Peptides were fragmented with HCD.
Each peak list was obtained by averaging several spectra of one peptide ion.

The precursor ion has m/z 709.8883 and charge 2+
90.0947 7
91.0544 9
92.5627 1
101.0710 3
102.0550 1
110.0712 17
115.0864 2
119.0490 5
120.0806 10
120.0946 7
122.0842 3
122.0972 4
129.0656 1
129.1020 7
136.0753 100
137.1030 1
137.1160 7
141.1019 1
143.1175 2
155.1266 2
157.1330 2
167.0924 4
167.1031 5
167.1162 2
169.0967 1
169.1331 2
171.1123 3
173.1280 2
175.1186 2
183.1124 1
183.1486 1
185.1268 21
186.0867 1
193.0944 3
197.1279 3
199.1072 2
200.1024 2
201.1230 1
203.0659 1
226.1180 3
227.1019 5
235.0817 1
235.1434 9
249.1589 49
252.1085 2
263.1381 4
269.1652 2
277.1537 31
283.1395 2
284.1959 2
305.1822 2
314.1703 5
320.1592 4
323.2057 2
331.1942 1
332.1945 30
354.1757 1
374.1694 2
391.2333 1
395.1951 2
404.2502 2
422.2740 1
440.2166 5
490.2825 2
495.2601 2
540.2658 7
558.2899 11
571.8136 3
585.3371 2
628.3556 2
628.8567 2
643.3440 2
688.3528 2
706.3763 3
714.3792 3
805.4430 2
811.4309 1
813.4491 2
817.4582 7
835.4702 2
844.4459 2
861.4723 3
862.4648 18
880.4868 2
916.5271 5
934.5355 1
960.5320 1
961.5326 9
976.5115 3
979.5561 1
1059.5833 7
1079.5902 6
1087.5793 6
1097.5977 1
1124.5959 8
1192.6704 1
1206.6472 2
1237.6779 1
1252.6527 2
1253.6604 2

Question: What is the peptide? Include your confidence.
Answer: YLYVGVR[+10.0083]PEFR[+10.0083]
Match probability: 0.99

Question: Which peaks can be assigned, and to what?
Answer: 185.1268 -> y1, 332.1945 -> y2, 558.2899 -> y4, 880.4868 -> y7, 979.5561 -> y8, 490.2825 -> y8²⁺, 571.8136 -> y9²⁺, 628.3556 -> y10²⁺, 277.1537 -> b2, 440.2166 -> b3, 1087.5793 -> b9, 167.1162 -> y1-H2O, 249.1589 -> a2, 1059.5833 -> a9, 199.1072 -> int. PE-CO, 227.1019 -> int. PE, 235.1434 -> int. YV-CO, 263.1381 -> int. YV, 320.1592 -> int. YVG, 323.2057 -> int. GVR[+10.0083], 374.1694 -> int. PEF, 422.2740 -> int. VGVR[+10.0083], 102.0550 -> imm(E), 120.0806 -> imm(F), 136.0753 -> imm(Y), 628.8567 -> y10²⁺ 13C